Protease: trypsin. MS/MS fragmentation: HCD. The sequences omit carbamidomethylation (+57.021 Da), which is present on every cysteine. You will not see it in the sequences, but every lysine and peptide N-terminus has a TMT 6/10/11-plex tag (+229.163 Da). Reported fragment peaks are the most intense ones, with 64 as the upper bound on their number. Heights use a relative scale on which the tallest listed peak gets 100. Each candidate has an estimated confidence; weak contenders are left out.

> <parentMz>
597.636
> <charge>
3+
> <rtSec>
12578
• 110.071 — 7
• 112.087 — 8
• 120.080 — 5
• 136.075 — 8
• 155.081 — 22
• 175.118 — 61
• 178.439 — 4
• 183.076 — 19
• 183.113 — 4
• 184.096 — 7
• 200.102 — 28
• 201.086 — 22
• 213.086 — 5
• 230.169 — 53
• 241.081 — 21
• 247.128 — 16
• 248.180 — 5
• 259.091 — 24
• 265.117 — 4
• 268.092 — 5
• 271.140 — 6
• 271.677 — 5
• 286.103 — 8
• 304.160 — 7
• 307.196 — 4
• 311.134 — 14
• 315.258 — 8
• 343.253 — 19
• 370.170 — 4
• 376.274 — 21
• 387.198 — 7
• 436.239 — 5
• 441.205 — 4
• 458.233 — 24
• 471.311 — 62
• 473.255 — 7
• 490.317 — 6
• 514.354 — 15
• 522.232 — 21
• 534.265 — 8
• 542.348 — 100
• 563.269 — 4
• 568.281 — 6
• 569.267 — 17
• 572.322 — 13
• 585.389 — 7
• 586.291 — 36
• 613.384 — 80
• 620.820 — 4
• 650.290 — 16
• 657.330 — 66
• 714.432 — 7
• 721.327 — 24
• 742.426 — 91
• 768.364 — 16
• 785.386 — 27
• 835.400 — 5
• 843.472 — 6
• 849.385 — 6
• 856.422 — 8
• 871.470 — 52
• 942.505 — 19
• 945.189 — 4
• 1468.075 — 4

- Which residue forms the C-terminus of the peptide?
  Arginine, symbol R.

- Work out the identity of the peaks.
  imm. R-NH3 at 112.09, y(1) at 175.12, internal-AE-H2O at 183.08, internal-QA at 200.10, internal-AE at 201.09, intact tag at 230.17, internal-EE-H2O at 241.08, internal-EE at 259.09, internal-QAA at 271.14, y(2) at 304.16, a(1) at 315.26, b(1) at 343.25, y(3)-CH4SO at 387.20, y(4)-CH4SO at 458.23, b(2) at 471.31, a(3) at 514.35, y(4) at 522.23, b(3) at 542.35, a(4) at 585.39, y(5)-CH4SO at 586.29, b(4) at 613.38, y(5) at 650.29, y(6)-CH4SO at 657.33, a(5) at 714.43, y(6) at 721.33, b(5) at 742.43, y(7)-CH4SO at 785.39, a(6) at 843.47, y(7) at 849.39, y(8)-CH4SO at 856.42, b(6) at 871.47, b(7) at 942.51

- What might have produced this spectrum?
  1. IQAAEEAQAQAM[Oxidation]ER [99%]

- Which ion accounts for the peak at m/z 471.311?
  The identity of the m/z 471.311 peak is b(2): the first 2 residues (IQ), charge 1+.

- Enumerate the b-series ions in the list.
  b1, b2, b3, b4, b5, b6 and b7.

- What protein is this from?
  Cilia- and flagella-associated protein 74 (CFAP74, D4P3R7), residues 272 to 285.

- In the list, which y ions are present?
  y1, y2, y4, y5, y6 and y7.